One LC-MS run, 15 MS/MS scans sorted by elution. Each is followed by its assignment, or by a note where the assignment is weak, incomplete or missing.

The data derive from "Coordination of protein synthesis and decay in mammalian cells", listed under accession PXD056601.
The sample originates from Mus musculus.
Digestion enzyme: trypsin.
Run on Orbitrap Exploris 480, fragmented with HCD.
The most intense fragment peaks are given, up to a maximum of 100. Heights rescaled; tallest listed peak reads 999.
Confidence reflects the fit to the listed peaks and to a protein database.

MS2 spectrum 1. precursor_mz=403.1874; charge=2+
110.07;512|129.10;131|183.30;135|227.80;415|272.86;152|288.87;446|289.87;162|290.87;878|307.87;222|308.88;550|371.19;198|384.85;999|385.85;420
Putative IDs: {"KDENGDK": "60%"}
Peak annotations:
* 129.10 = y1-H2O

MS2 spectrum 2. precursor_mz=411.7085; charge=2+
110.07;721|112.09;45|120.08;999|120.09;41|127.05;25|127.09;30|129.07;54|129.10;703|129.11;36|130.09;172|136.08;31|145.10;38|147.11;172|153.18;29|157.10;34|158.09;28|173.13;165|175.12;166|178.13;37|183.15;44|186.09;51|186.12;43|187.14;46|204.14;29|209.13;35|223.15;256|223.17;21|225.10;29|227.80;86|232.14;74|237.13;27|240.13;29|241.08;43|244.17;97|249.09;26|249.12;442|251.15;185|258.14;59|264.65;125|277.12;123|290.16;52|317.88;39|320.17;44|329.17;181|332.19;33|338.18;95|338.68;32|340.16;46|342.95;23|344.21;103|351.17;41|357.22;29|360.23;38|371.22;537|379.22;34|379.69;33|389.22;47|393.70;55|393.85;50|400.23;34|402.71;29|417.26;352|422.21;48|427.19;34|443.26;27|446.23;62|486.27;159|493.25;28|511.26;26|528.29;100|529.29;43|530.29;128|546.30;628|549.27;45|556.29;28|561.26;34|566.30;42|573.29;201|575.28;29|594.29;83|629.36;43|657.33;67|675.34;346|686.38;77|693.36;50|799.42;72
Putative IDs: {"FEEGKGR": "99%"}
PTMs: none; Theoretical neutral mass: 821.4032 Da; Protein: Cytosolic acyl coenzyme A thioester hydrolase (Acot7, Q91V12); Position in protein: 359-365; Taxon: Mus musculus
Peak annotations:
* 112.09 = immonium R-NH3
* 120.08 = immonium F
* 129.11 = immonium R
* 158.09 = y1-NH3
* 175.12 = y1
* 209.13 = y4^2
* 232.14 = y2
* 249.12 = a2
* 264.65 = y5-H2O^2
* 277.12 = b2
* 329.17 = y6-H2O^2
* 360.23 = y3
* 400.23 = y4-NH3
* 417.26 = y4
* 528.29 = y5-H2O
* 546.30 = y5
* 657.33 = y6-H2O
* 675.34 = y6
Looks chimeric with: HLSPGGQK, charge 2, m/z 412.22; its peaks: y1 147.11, b2 251.15, y3 332.19, b3 338.18, y4 389.22, y5 486.27, y7 686.38

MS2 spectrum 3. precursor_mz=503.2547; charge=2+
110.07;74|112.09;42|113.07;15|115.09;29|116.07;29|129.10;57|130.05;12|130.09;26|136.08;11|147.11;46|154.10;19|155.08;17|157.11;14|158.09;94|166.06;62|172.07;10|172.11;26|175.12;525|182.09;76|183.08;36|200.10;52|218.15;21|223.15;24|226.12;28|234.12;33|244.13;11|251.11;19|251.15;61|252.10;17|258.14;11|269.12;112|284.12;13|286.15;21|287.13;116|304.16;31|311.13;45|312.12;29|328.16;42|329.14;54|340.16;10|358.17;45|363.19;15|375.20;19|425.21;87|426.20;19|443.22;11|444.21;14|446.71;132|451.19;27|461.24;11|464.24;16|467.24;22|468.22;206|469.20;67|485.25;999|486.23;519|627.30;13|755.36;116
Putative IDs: {"IHGAYTSEK": "90%"}
PTMs: none; Theoretical neutral mass: 1004.4927 Da; Protein: Guanine nucleotide-binding protein-like 1 (Gnl1, P36916); Position in protein: 159-167; Taxon: Mus musculus
Peak annotations:
* 110.07 = immonium H
* 129.10 = y1-H2O
* 130.09 = y1-NH3
* 136.08 = immonium Y
* 147.11 = y1
* 223.15 = a2
* 251.15 = b2
* 258.14 = y2-H2O
* 363.19 = y3
* 446.71 = y8^2
* 464.24 = y4
* 627.30 = y5
* 755.36 = y7

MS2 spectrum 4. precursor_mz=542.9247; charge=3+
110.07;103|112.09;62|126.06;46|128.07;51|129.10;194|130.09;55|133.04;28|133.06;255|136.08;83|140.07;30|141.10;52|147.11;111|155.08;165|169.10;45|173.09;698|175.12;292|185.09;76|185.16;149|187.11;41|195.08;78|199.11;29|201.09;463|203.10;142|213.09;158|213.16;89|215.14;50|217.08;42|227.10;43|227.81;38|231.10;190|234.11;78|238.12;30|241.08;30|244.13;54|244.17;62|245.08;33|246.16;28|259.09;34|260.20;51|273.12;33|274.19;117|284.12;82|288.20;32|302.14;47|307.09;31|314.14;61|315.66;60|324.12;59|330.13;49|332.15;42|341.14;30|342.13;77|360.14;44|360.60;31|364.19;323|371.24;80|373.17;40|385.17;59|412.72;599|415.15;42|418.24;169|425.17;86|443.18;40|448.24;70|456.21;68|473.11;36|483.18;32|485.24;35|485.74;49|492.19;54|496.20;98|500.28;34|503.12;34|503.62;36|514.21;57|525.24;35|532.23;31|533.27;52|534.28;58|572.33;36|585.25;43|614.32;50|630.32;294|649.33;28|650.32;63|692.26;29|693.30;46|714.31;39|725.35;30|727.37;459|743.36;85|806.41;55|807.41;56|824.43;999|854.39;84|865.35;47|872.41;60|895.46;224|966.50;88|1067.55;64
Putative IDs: {"AEETETAAPPPDKDR": "99%"}
PTMs: none; Theoretical neutral mass: 1625.7533 Da; Protein: Serine/threonine-protein phosphatase 4 regulatory subunit 2 (Ppp4r2, Q0VGB7); Position in protein: 273-287; Taxon: Mus musculus
Peak annotations:
* 112.09 = immonium R-NH3
* 141.10 = int(AP-CO)
* 169.10 = int(AP)
* 173.09 = a2
* 175.12 = y1
* 185.09 = int(PD-CO)
* 201.09 = b2
* 203.10 = int(ET-CO)
* 213.09 = int(PD)
* 231.10 = int(ET)
* 241.08 = int(EE-H2O)
* 244.13 = int(DK)
* 259.09 = int(EE)
* 273.12 = y2-NH3
* 302.14 = a3
* 314.14 = int(TET-H2O)
* 315.66 = y5^2
* 330.13 = b3
* 332.15 = int(TET)
* 342.13 = int(EET-H2O)
* 360.14 = int(EET)
* 364.19 = y6^2
* 373.17 = int(ETAA)
* 412.72 = y7^2
* 418.24 = y3
* 448.24 = y8^2
* 456.21 = int(PDKD)
* 533.27 = y4
* 534.28 = y10^2
* 630.32 = y5
* 649.33 = y12^2
* 650.32 = int(PPPDKD)
* 727.37 = y6
* 806.41 = y7-H2O
* 807.41 = y7-H2O 13C
* 824.43 = y7
* 895.46 = y8
* 966.50 = y9
* 1067.55 = y10

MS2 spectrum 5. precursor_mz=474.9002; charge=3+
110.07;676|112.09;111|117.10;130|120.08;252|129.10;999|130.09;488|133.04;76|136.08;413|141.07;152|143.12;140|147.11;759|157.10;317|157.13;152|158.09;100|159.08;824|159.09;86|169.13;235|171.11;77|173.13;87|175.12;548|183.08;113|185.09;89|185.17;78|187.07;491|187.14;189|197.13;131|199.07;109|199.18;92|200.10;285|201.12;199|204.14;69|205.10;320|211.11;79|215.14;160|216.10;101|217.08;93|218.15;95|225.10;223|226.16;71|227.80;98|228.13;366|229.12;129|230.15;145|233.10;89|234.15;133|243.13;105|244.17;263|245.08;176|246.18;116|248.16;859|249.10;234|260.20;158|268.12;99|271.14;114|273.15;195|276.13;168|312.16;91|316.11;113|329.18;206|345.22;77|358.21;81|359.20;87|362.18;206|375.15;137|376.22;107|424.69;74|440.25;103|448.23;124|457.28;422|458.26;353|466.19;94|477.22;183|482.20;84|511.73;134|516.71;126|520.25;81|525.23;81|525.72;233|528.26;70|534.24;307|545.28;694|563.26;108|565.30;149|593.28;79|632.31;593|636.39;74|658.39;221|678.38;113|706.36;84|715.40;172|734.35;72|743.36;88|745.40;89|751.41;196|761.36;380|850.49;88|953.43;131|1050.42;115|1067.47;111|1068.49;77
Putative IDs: {"SHSNHGEVSDLLK": "90%"}
PTMs: none; Theoretical neutral mass: 1421.6899 Da; Protein: m7GpppN-mRNA hydrolase (Dcp2, Q9CYC6); Position in protein: 300-312; Taxon: Mus musculus
Peak annotations:
* 110.07 = immonium H
* 129.10 = y1-H2O
* 130.09 = y1-NH3
* 147.11 = y1
* 187.14 = y3^2
* 225.10 = b2
* 260.20 = y2
* 375.15 = b7^2
* 424.69 = b8^2
* 516.71 = b10-H2O^2
* 525.72 = b10^2
* 1050.42 = b10
Looks chimeric with: DAESPSWR, charge 2, m/z 474.22; its peaks: y1 175.12, b2 187.07, b3 316.11, y3 448.23, y4 545.28, y5 632.31, y6 761.36

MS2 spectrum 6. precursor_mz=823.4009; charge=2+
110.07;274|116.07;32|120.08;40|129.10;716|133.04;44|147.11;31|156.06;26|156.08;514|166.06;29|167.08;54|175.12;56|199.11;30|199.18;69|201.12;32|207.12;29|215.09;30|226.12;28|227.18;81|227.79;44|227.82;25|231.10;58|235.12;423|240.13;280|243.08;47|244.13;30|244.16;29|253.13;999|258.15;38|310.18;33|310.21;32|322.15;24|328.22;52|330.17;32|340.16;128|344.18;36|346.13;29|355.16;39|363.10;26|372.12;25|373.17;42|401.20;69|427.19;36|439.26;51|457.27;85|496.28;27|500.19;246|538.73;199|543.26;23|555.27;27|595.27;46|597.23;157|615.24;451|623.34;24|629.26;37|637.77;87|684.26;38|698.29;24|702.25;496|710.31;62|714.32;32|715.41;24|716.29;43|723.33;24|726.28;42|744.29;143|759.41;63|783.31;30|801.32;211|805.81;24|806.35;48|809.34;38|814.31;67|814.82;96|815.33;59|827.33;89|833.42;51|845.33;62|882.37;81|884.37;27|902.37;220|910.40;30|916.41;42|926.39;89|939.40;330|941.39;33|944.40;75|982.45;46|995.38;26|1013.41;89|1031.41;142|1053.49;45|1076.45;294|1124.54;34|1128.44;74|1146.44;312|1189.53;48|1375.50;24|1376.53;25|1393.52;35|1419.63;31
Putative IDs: {"LLTEIHGGAC(+57.02)STSSGR": "90%"}
PTMs: carbamidomethylation on C10; Theoretical neutral mass: 1644.7890 Da
Peak annotations:
* 110.07 = immonium H
* 133.04 = immonium C(cam)
* 175.12 = y1
* 199.18 = a2
* 227.18 = b2
* 310.21 = b3-H2O
* 328.22 = b3
* 439.26 = b4-H2O
* 457.27 = b4
* 538.73 = y11^2
* 595.27 = y12^2
* 710.31 = y14^2
* 882.37 = y9
* 939.40 = y10
* 1076.45 = y11
* 1189.53 = y12
* 1419.63 = y14

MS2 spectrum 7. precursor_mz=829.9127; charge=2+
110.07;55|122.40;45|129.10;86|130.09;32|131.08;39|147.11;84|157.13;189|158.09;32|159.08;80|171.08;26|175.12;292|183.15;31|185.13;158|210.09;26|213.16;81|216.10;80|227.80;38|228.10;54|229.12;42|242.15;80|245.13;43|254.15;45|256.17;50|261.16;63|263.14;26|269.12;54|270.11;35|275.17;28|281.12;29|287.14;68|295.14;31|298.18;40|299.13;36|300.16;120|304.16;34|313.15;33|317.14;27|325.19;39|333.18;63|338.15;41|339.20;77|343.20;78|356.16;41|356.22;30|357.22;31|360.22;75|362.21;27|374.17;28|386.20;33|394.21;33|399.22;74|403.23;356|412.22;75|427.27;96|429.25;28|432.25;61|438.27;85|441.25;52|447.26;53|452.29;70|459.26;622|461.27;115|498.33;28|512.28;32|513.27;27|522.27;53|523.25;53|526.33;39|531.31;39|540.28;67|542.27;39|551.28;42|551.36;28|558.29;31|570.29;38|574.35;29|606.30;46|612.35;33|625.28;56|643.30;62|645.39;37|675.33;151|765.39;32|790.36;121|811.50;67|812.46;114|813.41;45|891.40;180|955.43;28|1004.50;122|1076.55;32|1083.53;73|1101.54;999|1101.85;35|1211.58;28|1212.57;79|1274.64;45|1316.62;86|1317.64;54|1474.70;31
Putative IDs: {"ALGTSQPLTDSEPSQK": "99%"}
PTMs: none; Theoretical neutral mass: 1657.8159 Da; Protein: G patch domain-containing protein 4 (Gpatch4, Q3TFK5); Position in protein: 190-205; Taxon: Mus musculus
Peak annotations:
* 129.10 = y1-H2O
* 130.09 = y1-NH3
* 131.08 = int(GT-CO)
* 147.11 = y1
* 157.13 = a2
* 159.08 = int(GT)
* 185.13 = b2
* 216.10 = int(SQ)
* 242.15 = b3
* 275.17 = y2
* 295.14 = int(SQP-H2O)
* 299.13 = int(TSQ-H2O)
* 313.15 = int(SQP)
* 317.14 = int(TSQ)
* 325.19 = b4-H2O
* 339.20 = int(QPL)
* 343.20 = b4
* 362.21 = y3
* 374.17 = int(GTSQ)
* 412.22 = b5-H2O
* 441.25 = y4-H2O
* 459.26 = y4
* 540.28 = b6-H2O
* 542.27 = y10-H2O^2
* 551.28 = y10^2
* 558.29 = b6
* 570.29 = y5-H2O
* 606.30 = y11-H2O^2
* 643.30 = int(PLTDSE)
* 675.33 = y6
* 790.36 = y7
* 891.40 = y8
* 1004.50 = y9
* 1083.53 = y10-H2O
* 1101.54 = y10
* 1211.58 = y11-H2O
* 1212.57 = y11-NH3
* 1316.62 = y12
* 1474.70 = y14

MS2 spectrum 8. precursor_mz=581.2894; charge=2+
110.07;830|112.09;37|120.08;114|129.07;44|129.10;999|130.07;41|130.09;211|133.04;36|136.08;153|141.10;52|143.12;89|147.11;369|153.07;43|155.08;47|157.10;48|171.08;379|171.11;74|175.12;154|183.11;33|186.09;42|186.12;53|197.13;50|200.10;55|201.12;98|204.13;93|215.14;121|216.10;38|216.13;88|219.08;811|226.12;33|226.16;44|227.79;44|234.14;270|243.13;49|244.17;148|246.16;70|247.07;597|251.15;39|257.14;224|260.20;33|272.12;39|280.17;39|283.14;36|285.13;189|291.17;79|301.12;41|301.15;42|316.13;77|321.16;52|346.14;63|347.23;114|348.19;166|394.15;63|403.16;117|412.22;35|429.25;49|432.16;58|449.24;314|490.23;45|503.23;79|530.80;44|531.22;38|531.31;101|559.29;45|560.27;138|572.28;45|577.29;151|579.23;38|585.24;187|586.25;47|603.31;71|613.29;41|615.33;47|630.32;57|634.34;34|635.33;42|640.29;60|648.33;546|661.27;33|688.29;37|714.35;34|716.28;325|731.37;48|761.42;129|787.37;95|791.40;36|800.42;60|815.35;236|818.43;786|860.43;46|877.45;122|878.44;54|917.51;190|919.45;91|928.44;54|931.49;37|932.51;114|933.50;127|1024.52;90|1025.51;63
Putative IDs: {"HFGENMVISK": "90%"}
PTMs: none; Theoretical neutral mass: 1160.5648 Da
Peak annotations:
* 110.07 = immonium H
* 120.08 = immonium F
* 129.10 = y1-H2O
* 130.09 = y1-NH3
* 147.11 = y1
* 216.13 = y2-H2O
* 234.14 = y2
* 257.14 = a2
* 280.17 = y5-H2O^2
* 285.13 = b2
* 301.12 = int(GEN)
* 347.23 = y3
* 432.16 = int(GENM)
* 572.28 = prec-H2O^2
* 585.24 = b5
* 688.29 = a6
* 716.28 = b6
* 815.35 = b7
* 860.43 = y8-NH3
* 877.45 = y8
* 928.44 = b8
* 1024.52 = y9

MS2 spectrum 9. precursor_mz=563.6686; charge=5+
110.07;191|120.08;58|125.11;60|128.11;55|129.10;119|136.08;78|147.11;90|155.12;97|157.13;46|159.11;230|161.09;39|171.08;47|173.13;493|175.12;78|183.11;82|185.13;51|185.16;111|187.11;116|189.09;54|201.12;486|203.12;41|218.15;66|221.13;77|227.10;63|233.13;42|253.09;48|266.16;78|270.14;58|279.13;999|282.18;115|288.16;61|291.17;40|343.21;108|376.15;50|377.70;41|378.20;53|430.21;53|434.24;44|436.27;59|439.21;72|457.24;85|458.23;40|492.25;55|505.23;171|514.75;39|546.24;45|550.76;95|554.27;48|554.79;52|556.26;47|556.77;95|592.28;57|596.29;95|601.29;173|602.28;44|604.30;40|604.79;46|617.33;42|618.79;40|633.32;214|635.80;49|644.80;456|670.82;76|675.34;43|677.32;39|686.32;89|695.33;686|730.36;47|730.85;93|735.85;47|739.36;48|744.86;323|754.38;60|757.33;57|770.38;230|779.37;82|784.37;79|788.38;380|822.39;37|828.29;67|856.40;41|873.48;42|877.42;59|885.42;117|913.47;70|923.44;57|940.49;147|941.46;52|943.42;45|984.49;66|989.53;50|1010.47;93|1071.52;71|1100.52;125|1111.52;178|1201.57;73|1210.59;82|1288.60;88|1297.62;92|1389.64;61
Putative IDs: {"VMVHHPQGPELDADPYDPTEKDPAR": "90%"}
PTMs: none; Theoretical neutral mass: 2813.3079 Da; Protein: CCAAT-binding factor domain-containing protein (Noc4l, Q3T9T2); Position in protein: 403-427; Taxon: Mus musculus
Peak annotations:
* 110.07 = immonium H
* 136.08 = immonium Y
* 175.12 = y1
* 203.12 = a2
* 343.21 = y3
* 430.21 = y11^3
* 457.24 = y8^2
* 458.23 = y4
* 492.25 = b9^2
* 514.75 = y9^2
* 556.77 = b10^2
* 604.30 = b5
* 604.79 = b11-NH3^2
* 644.80 = y11^2
* 670.82 = b12^2
* 913.47 = y8

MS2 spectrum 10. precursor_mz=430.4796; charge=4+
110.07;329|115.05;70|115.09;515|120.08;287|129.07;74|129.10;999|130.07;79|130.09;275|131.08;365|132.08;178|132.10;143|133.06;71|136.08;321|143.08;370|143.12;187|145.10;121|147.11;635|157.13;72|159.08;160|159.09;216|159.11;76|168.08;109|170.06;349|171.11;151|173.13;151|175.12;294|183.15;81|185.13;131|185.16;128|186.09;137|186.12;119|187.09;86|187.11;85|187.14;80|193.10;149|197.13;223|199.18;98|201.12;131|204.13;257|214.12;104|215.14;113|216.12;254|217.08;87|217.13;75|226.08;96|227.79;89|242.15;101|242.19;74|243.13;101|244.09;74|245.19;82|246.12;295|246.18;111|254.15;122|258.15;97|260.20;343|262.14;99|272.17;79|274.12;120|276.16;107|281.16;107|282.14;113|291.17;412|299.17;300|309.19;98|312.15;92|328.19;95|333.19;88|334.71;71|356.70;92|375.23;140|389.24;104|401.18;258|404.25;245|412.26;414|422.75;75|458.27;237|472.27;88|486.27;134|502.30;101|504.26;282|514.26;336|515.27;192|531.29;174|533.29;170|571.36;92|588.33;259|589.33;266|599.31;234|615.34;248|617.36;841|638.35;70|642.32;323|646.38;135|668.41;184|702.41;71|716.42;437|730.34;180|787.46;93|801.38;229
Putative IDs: {"WANGLHDEKPLSVPR": "90%"}
PTMs: none; Theoretical neutral mass: 1717.8900 Da; Protein: Transmembrane protein 161A (Tmem161a, Q8VCA6); Position in protein: 64-78; Taxon: Mus musculus
Peak annotations:
* 110.07 = immonium H
* 159.09 = immonium W
* 175.12 = y1
* 186.12 = y3^2
* 272.17 = y2
* 309.19 = y8^3
* 334.71 = y6^2
* 458.27 = y4
* 571.36 = y5
* 589.33 = y10^2
* 668.41 = y6
Looks chimeric with: AAVLDLEK, charge 2, m/z 429.75; its peaks: b2 143.08, y1 147.11, b3 242.15, y2 276.16, y3 389.24, y4 504.26, y6 716.42, y7 787.46

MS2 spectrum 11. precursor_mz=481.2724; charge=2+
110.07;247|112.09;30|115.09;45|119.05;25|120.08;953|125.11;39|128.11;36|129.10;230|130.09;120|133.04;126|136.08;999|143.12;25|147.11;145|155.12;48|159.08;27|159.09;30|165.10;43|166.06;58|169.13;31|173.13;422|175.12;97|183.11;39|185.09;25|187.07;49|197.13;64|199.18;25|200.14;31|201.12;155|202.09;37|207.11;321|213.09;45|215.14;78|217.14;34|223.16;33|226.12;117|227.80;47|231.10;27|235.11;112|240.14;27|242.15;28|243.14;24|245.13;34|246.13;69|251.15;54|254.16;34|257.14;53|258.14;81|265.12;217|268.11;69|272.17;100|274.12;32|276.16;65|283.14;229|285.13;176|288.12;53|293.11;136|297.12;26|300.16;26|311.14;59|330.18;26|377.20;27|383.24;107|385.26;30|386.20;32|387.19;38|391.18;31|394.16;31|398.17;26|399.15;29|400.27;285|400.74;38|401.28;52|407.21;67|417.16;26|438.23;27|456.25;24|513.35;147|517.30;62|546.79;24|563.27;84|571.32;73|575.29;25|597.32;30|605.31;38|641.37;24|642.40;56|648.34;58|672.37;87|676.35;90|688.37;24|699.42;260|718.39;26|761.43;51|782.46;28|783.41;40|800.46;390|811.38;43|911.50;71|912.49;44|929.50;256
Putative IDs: {"SIIMLQEK": "90%"}
PTMs: none; Theoretical neutral mass: 960.5314 Da; Protein: CRK SH3-binding GNRP (Rapgef1, Q3UHC1); Position in protein: 1042-1049; Taxon: Mus musculus
Peak annotations:
* 129.10 = y1-H2O
* 130.09 = y1-NH3
* 147.11 = y1
* 173.13 = a2
* 183.11 = b2-H2O
* 201.12 = b2
* 258.14 = y2-H2O
* 276.16 = y2
* 386.20 = y3-H2O
* 387.19 = y3-NH3
* 517.30 = y4
* 648.34 = y5
* 761.43 = y6
Looks chimeric with: LSFYETGEIPRK, charge 3, m/z 480.59; its peaks: y3 400.27, y4 513.35, y5 642.40, y6 699.42, y7 800.46, y8 929.50

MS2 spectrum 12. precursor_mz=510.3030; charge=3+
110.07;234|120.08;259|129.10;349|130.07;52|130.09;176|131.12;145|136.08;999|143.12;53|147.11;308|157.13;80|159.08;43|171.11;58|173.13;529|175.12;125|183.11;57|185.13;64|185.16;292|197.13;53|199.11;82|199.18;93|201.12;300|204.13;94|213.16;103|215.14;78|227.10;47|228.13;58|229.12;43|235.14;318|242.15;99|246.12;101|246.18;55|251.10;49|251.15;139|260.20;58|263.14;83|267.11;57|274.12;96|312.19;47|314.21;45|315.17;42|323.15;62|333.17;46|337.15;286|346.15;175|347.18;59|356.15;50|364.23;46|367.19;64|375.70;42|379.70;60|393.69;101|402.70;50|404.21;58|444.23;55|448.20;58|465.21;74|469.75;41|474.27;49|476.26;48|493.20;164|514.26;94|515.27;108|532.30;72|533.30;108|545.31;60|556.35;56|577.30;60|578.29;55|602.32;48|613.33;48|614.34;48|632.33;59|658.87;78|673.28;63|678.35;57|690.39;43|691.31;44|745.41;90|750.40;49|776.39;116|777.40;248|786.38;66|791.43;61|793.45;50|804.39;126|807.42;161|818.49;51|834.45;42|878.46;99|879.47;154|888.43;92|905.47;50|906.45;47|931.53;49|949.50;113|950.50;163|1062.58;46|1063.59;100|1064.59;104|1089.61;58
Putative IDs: {"IVLNSADKELSLVK": "90%"}
PTMs: none; Theoretical neutral mass: 1527.8872 Da; Protein: Kinesin-like protein KIF15 (Kif15, Q6P9L6); Position in protein: 805-818; Taxon: Mus musculus
Peak annotations:
* 129.10 = y1-H2O
* 130.09 = y1-NH3
* 147.11 = y1
* 185.16 = a2
* 213.16 = b2
* 215.14 = y4-NH3^2
* 246.18 = y2
* 533.30 = b10-H2O^2
* 545.31 = y10^2
* 577.30 = b11-NH3^2
* 602.32 = y11^2
* 658.87 = y12^2
* 1089.61 = y10

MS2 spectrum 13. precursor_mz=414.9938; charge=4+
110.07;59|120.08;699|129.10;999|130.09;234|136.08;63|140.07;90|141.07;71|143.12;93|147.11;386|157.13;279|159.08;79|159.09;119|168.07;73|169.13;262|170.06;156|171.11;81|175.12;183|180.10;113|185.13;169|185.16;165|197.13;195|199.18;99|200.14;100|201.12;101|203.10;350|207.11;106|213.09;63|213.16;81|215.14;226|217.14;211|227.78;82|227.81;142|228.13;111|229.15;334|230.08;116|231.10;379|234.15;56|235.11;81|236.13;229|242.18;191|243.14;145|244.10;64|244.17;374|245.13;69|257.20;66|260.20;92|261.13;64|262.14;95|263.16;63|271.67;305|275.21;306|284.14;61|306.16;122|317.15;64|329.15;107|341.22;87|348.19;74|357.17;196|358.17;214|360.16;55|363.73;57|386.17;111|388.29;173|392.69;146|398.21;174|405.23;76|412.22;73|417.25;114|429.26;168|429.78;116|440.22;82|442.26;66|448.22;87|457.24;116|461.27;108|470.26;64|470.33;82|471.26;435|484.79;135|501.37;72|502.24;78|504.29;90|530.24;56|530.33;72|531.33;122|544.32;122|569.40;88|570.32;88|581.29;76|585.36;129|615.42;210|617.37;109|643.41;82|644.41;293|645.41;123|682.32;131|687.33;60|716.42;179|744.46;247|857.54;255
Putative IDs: {"IKNDVTELENLIKK": "99%"}
PTMs: none; Theoretical neutral mass: 1655.9458 Da; Protein: Swi5-dependent recombination DNA repair protein 1 homolog (Sfr1, Q8BP27); Position in protein: 254-267; Taxon: Mus musculus
Peak annotations:
* 129.10 = y1-H2O
* 130.09 = y1-NH3
* 147.11 = y1
* 236.13 = b4^2
* 242.18 = b2
* 257.20 = y2-H2O
* 275.21 = y2
* 329.15 = int(NDV)
* 341.22 = int(NLI)
* 357.17 = int(LEN)
* 358.17 = int(KND)
* 363.73 = y6-H2O^2
* 388.29 = y3
* 457.24 = int(KNDV)
* 470.26 = int(LENL)
* 471.26 = b4
* 484.79 = y8-H2O^2
* 501.37 = y4
* 504.29 = b13^3
* 544.32 = y9^2
* 570.32 = b5
* 615.42 = y5
* 744.46 = y6
* 857.54 = y7

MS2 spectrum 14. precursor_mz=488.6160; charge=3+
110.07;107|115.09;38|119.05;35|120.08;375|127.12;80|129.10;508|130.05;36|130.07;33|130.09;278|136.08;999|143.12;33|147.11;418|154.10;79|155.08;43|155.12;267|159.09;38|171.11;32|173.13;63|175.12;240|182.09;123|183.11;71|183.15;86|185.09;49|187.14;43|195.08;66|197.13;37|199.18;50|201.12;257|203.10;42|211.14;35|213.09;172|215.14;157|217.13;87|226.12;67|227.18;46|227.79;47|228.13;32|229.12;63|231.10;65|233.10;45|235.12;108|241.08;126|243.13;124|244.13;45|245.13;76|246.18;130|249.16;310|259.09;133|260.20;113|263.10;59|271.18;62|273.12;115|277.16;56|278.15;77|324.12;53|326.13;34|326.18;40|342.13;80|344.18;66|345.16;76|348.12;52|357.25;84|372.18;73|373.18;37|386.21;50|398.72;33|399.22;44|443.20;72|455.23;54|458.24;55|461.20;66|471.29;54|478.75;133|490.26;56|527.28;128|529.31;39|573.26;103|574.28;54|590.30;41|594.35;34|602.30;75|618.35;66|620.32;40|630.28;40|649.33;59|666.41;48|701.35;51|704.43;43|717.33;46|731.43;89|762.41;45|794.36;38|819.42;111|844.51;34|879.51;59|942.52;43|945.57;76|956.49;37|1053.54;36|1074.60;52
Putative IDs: {"YILETLLKEDVK": "99%"}
PTMs: none; Theoretical neutral mass: 1462.8283 Da; Protein: Aspartate--tRNA ligase, mitochondrial (Dars2, Q8BIP0); Position in protein: 550-561; Taxon: Mus musculus
Peak annotations:
* 129.10 = y1-H2O
* 130.09 = y1-NH3
* 136.08 = immonium Y
* 147.11 = y1
* 246.18 = y2
* 249.16 = a2
* 277.16 = b2
* 344.18 = y3-NH3
* 490.26 = y4
* 594.35 = y10^2
* 618.35 = y5
* 620.32 = b5
* 731.43 = y6
* 844.51 = y7
* 945.57 = y8
* 1074.60 = y9

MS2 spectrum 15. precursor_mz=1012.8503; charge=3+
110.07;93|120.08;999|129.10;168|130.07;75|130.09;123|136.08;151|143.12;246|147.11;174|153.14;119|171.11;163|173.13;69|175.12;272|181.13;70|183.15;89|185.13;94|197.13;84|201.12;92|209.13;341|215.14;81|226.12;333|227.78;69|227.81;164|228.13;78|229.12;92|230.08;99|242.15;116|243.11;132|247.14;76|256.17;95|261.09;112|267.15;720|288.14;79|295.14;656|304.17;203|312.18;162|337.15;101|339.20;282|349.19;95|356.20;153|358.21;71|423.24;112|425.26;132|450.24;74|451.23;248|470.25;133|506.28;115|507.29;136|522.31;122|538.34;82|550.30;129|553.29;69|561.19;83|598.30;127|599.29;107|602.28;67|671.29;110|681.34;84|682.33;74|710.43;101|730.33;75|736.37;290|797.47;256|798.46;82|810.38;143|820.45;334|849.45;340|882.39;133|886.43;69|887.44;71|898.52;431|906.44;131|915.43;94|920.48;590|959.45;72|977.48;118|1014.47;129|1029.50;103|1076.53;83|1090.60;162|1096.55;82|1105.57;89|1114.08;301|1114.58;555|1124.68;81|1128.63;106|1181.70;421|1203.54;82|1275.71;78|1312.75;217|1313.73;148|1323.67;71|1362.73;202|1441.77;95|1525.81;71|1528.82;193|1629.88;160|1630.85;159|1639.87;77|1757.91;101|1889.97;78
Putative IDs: {"FFVGVMEPQLMQTSEMGILTSTALLHR": "99%"}
PTMs: none; Theoretical neutral mass: 3035.5283 Da; Protein: FHF complex subunit HOOK interacting protein 2A (Fhip2a, Q8CDM8); Position in protein: 390-416; Taxon: Mus musculus
Peak annotations:
* 110.07 = immonium H
* 120.08 = immonium F
* 175.12 = y1
* 256.17 = int(VGV)
* 267.15 = a2
* 288.14 = int(GVM)
* 295.14 = b2
* 304.17 = int(FVG)
* 312.18 = y2
* 339.20 = int(PQL)
* 423.24 = a4
* 425.26 = y3
* 451.23 = b4
* 470.25 = int(PQLM)
* 522.31 = a5
* 538.34 = y4
* 550.30 = b5
* 598.30 = int(PQLMQ)
* 681.34 = b6
* 710.43 = y6
* 797.47 = y7
* 810.38 = b7
* 898.52 = y8
* 1105.57 = y20-NH3^2
* 1114.08 = y20^2
* 1114.58 = y20^2 13C
* 1124.68 = y10
* 1181.70 = y11
* 1312.75 = y12
* 1441.77 = y13
* 1528.82 = y14
* 1629.88 = y15
* 1757.91 = y16